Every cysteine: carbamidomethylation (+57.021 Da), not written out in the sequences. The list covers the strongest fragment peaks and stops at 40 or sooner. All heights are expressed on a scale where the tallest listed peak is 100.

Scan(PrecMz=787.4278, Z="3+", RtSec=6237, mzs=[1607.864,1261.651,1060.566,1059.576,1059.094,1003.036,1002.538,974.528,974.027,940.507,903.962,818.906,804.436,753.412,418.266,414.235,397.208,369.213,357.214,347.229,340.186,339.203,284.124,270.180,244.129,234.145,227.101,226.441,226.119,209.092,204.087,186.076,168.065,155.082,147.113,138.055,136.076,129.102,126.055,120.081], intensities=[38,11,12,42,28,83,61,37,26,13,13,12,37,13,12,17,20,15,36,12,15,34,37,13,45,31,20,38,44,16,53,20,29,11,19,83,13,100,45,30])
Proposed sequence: DKLGPEIPLAMDRFPYVALSK (very likely)
Modifications: none
Elemental formula: C109H174N26O30S
Calculated monoisotopic mass: 2359.2610 Da
Bond coverage: 8 of 20
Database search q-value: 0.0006
Source protein: Alkaline phosphatase, placental type (ALPP, P05187)
Location: 83-103
Observed mass: 2359.262 Da
Residues whose order the peaks leave open: D1-K2, P5-I7, P8-V17
Ion assignments:
imm F: 120.08
y1-H2O: 129.10
imm Y: 136.08
y1: 147.11
internal-GP: 155.08
b2-H2O: 226.12
b2-NH3: 227.10
y2: 234.15
b2: 244.13
internal-GPE: 284.12
b3-H2O: 339.20
b3-NH3: 340.19
y3: 347.23
b3: 357.21
b4-NH3: 397.21
b4: 414.24
y4: 418.27
b7: 753.41
y14^2: 804.44
y17^2: 974.03
y17^2+i: 974.53
y18^2: 1002.54
y18^2+i: 1003.04
y14: 1607.86

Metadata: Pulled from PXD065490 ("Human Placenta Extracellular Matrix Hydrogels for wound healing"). The sample originates from Homo sapiens. Experimental condition: material: decellularized placental extracellular matrix. Peptides were generated by digestion with trypsin. Source instrument: Orbitrap Exploris 480.